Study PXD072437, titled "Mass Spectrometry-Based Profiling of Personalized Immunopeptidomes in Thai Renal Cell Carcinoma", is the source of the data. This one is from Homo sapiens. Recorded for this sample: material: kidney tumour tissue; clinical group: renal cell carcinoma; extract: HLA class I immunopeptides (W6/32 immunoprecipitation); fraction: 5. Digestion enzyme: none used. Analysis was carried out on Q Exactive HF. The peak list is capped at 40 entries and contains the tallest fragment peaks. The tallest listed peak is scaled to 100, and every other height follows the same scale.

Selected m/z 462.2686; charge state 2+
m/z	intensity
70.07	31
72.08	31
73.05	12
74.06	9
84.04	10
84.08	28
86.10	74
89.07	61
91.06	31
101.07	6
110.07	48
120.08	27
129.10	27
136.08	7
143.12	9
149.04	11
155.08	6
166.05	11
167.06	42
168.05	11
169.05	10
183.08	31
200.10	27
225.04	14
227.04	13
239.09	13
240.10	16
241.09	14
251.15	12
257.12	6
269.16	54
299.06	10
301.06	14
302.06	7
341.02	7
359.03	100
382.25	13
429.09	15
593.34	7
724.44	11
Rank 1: AQGATLLHI, probability 98%
Mods: none
Chemical formula: C41H70N12O12
Precursor mass error: -1.0 ppm
Share of listed intensity explained: 36%
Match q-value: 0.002
Protein: Protein phosphatase 1 regulatory inhibitor subunit 16B (PPP1R16B, Q96T49)
Residues: 227-235
Species: Homo sapiens
Residues the ladder does not order: A1-Q2, A4-L6, H8-I9
Ions assigned: {"y2": 269.16, "y3": 382.25, "y7": 724.44, "b2": 200.10, "b3": 257.12, "y2-H2O": 251.15, "b2-NH3": 183.08, "b3-NH3": 240.10, "Imm-T": 74.06, "Imm-Q-NH3": 84.04, "Imm-L/I": 86.10, "Imm-Q": 101.07, "Imm-H": 110.07}